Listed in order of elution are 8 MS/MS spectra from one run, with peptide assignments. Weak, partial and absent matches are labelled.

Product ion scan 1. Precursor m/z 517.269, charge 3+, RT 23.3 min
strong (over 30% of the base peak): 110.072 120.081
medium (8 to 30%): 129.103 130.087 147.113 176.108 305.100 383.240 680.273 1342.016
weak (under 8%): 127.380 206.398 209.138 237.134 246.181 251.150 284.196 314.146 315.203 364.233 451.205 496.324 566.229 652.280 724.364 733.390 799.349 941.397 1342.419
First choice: [Formyl]-ERHDGGFNIIHVK, probability 90%
Molecular formula: C68H104N22O20
Bond coverage: 8 of 12
Protein match: 40S ribosomal protein S4 (SMACR_05267, A0A8S9A292)
Position in protein: 199-211
Species: Sordaria macrospora
Neutral mass: 1548.785 Da
Order not shown by the fragments: E1-R2, F7-I9
Peaks accounted for: 110.072 Imm-H, 120.081 Imm-F, 129.103 y1-H2O, 130.087 y1-NH3, 147.113 y1, 209.138 int(HV-CO), 237.134 int(HV), 246.181 y2, 251.150 int(IH), 314.146 b2, 364.233 int(IIH), 383.240 y3, 451.205 b3, 496.324 y4, 566.229 b4, 652.280 a6, 680.273 b6

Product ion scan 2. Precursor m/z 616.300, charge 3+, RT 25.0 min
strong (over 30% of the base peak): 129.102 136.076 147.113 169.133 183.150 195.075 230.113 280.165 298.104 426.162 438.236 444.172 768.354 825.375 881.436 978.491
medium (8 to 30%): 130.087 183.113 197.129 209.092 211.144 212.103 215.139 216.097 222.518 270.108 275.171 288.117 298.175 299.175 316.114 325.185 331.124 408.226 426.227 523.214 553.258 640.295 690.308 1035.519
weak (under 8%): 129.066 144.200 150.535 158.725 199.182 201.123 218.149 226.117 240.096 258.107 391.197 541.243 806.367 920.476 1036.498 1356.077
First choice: [Carbamidomethyl]-EEQPVTQPISQDYGAK, probability 40%; or EE[Carbamidomethyl]QPVTQPISQDYGAK, probability 20%; or E[Carbamidomethyl]EQPVTQPISQDYGAK, probability 15%; or anything else, probability 25%
Neutral mass: 1845.878 Da
Peaks accounted for (best match): 129.066 int(GA), 129.102 y1-H2O, 130.087 y1-NH3, 136.076 Imm-Y, 147.113 y1, 169.133 int(PV-CO), 183.150 int(PI-CO), 197.129 int(PV), 201.123 y2-NH3, 211.144 int(PI), 212.103 int(TQ-H2O), 216.097 int(SQ), 218.149 y2, 226.117 int(QP), 230.113 int(TQ), 240.096 int(EQ-H2O), 258.107 int(EQ), 275.171 y3, 280.165 int(PVT-H2O), 288.117 a2, 298.104 b2-H2O, 298.175 int(PVT), 316.114 b2, 325.185 int(QPV), 331.124 int(SQD), 426.162 b3-H2O, 438.236 y4, 444.172 b3, 523.214 b4-H2O, 553.258 y5, 640.295 b5, 768.354 y7, 881.436 y8, 978.491 y9

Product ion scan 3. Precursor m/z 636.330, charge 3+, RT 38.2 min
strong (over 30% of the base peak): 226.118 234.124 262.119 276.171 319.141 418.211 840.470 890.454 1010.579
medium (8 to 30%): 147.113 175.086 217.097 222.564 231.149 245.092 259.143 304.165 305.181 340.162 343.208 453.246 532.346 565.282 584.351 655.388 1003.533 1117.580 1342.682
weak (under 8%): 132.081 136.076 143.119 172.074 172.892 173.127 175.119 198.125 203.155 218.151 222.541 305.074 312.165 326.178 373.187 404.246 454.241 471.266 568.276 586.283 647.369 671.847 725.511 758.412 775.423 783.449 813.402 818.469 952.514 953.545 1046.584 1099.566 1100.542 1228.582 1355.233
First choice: [Carbamidomethyl]-VFNFPQNIDQDKVSAK, probability 70%; or anything else, probability 30%
Neutral mass: 1905.968 Da
Peaks accounted for: 147.113 y1, 218.151 y2, 276.171 a2, 304.165 b2, 305.181 y3, 340.162 int(PQN), 373.187 int(FPQ), 404.246 y4, 418.211 b3, 453.246 int(PQNI), 532.346 y5, 565.282 b4, 647.369 y6, 671.847 y12++, 758.412 y7-NH3, 775.423 y7, 890.454 y8, 1003.533 y9, 1099.566 y10-H2O, 1100.542 y10-NH3, 1117.580 y10, 1342.682 y12

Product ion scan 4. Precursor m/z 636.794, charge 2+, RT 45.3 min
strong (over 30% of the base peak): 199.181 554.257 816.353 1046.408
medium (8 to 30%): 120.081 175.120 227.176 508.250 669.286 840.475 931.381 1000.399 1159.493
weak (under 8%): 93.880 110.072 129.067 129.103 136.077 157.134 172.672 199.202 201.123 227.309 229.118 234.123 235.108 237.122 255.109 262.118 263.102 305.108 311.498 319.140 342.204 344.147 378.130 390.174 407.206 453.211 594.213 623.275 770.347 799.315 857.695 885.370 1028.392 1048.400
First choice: LLDDFDTYS[Formyl]R, probability 85%; or anything else, probability 15%
Molecular formula: C56H81N13O21
Bond coverage: 8 of 9
Protein match: SHSP domain-containing protein (SMACR_05679, A0A8S8ZEY1)
Position in protein: 22-31
Species: Sordaria macrospora
Neutral mass: 1271.573 Da
Order not shown by the fragments: Y8-S9
Peaks accounted for: 120.081 Imm-F, 136.077 Imm-Y, 175.120 y1, 199.181 a2, 201.123 int(LD-CO), 227.176 b2, 229.118 int(LD), 235.108 int(DF-CO), 263.102 int(DF), 342.204 b3, 344.147 int(LDD), 378.130 int(DDF), 453.211 y3, 554.257 y4, 669.286 y5, 816.353 y6, 931.381 y7, 1028.392 y8-H2O, 1046.408 y8, 1159.493 y9

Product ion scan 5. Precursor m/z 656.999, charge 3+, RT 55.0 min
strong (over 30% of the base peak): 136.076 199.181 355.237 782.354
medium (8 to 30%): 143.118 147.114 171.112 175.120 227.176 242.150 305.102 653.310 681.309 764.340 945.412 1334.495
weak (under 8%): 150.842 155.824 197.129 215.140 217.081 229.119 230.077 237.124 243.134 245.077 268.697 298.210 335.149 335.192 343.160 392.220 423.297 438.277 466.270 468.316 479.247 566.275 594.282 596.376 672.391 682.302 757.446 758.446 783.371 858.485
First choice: LLQLAGIEDAYTS[Formyl]SSGSTK, probability 55%; or LLQLAGIEDAYTSS[Formyl]SGSTK, probability 30%; or LLQLAGIEDAYT[Formyl]SSSGSTK, probability 5%
Protein match: Small ribosomal subunit protein uS5 (SMACR_07419, A0A8S8ZMB3)
Position in protein: 197-215
Species: Sordaria macrospora
Neutral mass: 1967.975 Da
Peaks accounted for (best match): 136.076 Imm-Y, 143.118 int(GI-CO), 147.114 y1, 171.112 int(GI), 199.181 a2, 215.140 int(IE-CO), 217.081 int(TS[Formyl]), 227.176 b2, 242.150 int(LQ), 243.134 int(IE), 245.077 int(ED), 335.192 y3, 355.237 b3, 392.220 y4, 468.316 b4, 479.247 y5, 566.275 y6, 596.376 b6, 681.309 y7, 764.340 y8-H2O, 782.354 y8, 945.412 y9

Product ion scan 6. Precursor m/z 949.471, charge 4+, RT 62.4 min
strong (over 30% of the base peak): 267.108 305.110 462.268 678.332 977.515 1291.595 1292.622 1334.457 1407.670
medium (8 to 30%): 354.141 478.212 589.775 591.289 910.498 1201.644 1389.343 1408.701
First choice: EHSPNEGKGEIIPIGPC[Carbamidomethyl]DVTDKDSLQSLVTDLSSR isolated at M+1, probability 45%; or EHSPN[Deamidated]EGKGEIIPIGPC[Carbamidomethyl]DVTDKDSLQSLVTDLSSR, probability 10%; or anything else, probability 45%
Neutral mass: 3793.855 Da (M+1 peak)
Peaks accounted for (best match): 267.108 b2, 354.141 b3, 462.268 y4, 589.775 b11++, 678.332 y6, 977.515 y9, 1201.644 y11-NH3

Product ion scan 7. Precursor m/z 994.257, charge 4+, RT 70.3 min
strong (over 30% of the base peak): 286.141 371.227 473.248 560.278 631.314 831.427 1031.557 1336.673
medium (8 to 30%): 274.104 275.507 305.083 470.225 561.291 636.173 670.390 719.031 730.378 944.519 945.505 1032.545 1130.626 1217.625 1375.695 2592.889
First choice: LGDIGKPTGWYLSEFAHPYDVLHSASVSLTVASPSGGR isolated at M+2, probability 90%
Molecular formula: C180H271N47O55
Bond coverage: 11 of 37
Protein match: D-lactate dehydratase (SMACR_04729, A0A8S8ZJI7)
Position in protein: 16-53
Species: Sordaria macrospora
Neutral mass: 3972.999 Da (M+2 peak)
Order not shown by the fragments: L1-D3, I4-H23, S24-A25, P34-R38
Peaks accounted for: 286.141 b3, 473.248 y5, 560.278 y6, 631.314 y7, 730.378 y8, 831.427 y9, 944.519 y10, 1031.557 y11, 1130.626 y12, 1217.625 y13, 1375.695 y15

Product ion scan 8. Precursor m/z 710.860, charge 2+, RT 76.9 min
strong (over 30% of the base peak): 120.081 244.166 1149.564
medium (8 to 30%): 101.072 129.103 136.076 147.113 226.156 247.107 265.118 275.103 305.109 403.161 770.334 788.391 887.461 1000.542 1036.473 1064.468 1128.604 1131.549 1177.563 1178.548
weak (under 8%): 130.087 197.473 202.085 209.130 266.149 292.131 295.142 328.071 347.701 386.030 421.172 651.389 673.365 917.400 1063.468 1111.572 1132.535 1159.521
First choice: EYQIVDFFLPK with a sodium ion in place of a proton (+21.982 Da); the site is not settled, probability 90%
Protein match: Small ribosomal subunit protein uS5 (SMACR_07419, A0A8S8ZMB3)
Position in protein: 75-85
Species: Sordaria macrospora
Neutral mass: 1419.705 Da
Peaks accounted for: 101.072 Imm-Q, 120.081 Imm-F, 129.103 y1-H2O, 130.087 y1-NH3, 136.076 Imm-Y, 147.113 y1, 226.156 y2-H2O, 244.166 y2, 265.118 a2, 275.103 b2-H2O, 292.131 int(YQ), 295.142 int(FF), 403.161 b3-H2O, 421.172 b3, 651.389 y5, 770.334 b6, 788.391 y6, 887.461 y7, 917.400 b7, 1000.542 y8, 1036.473 a8, 1064.468 b8, 1111.572 y9-NH3, 1128.604 y9, 1149.564 a9, 1177.563 b9

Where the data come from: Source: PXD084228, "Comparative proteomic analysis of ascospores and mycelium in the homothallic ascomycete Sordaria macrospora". Biological source: Sordaria macrospora. The study compares the proteomes of wild-type Sordaria macrospora sexual spores (ascospores) and vegetative mycelium to understand spore stress resistance. Three biological replicates per stage were analysed by label-free quantitative LC-MS after gel fractionation of each sample. Experimental condition: genotype: wild type; medium: SWG medium. Digest: trypsin. Peptides were fragmented with HCD and the spectra were recorded on Q Exactive HF.